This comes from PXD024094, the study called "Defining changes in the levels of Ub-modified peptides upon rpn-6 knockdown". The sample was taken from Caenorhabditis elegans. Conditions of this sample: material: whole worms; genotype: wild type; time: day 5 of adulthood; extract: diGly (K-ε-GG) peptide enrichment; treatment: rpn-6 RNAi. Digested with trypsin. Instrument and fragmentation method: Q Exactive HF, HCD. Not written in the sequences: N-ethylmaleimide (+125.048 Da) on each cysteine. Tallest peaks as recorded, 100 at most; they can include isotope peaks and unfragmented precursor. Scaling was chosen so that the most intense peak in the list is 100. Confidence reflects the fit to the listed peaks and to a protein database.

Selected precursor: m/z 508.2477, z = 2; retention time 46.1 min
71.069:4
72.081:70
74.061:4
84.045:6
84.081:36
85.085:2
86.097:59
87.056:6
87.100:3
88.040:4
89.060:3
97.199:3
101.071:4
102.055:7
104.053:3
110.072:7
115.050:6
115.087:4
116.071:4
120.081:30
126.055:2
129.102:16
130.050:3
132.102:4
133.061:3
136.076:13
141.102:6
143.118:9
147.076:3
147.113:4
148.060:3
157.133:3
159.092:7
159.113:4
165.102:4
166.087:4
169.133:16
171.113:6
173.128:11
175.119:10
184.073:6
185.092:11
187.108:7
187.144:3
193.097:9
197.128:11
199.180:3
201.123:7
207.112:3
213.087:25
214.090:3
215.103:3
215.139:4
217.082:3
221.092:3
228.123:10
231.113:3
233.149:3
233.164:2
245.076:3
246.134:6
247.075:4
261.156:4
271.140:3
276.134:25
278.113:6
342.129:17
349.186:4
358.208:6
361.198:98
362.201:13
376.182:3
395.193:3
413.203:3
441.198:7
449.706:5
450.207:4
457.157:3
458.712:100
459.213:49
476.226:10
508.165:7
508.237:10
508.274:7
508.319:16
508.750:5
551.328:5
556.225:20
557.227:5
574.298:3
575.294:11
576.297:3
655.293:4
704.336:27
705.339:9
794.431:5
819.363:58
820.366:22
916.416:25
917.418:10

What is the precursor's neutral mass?
It comes to 1014.481 Da, via (m/z − 1.00728) × 2.

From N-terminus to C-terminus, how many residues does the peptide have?
8 residues.

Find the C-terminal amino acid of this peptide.
The residue is arginine (R).

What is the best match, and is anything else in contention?
VPDEVDWR
Estimated probability: 99%

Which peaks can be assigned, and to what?
72.081 V immonium; 84.045 E-H2O immonium; 88.040 D immonium; 102.055 E immonium; 159.092 W immonium; 169.133 a2; 175.119 y1; 185.092 int PD-CO; 187.108 int VD-CO; 197.128 b2; 213.087 int PD; 214.090 int PD isotope; 215.103 int VD; 217.082 int DE-CO; 245.076 int DE; 342.129 int PDE; 361.198 y2; 362.201 y2 isotope; 413.203 a4; 441.198 b4; 449.706 y7-H2O++; 450.207 y7-H2O++ isotope; 458.712 y7++; 459.213 y7++ isotope; 476.226 y3; 556.225 int PDEVD; 557.227 int PDEVD isotope; 575.294 y4; 576.297 y4 isotope; 655.293 b6; 704.336 y5; 705.339 y5 isotope; 819.363 y6; 820.366 y6 isotope; 916.416 y7; 917.418 y7 isotope

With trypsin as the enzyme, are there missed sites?
No site was missed.

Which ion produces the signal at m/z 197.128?
mz=197.128; ion=b2; description=the first 2 residues (VP), charge 1+

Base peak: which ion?
It is y7++ at m/z 458.712: the last 7 residues (PDEVDWR), charge 2+.

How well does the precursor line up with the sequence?
A theoretical m/z of 508.2458 puts the error at +3.7 ppm.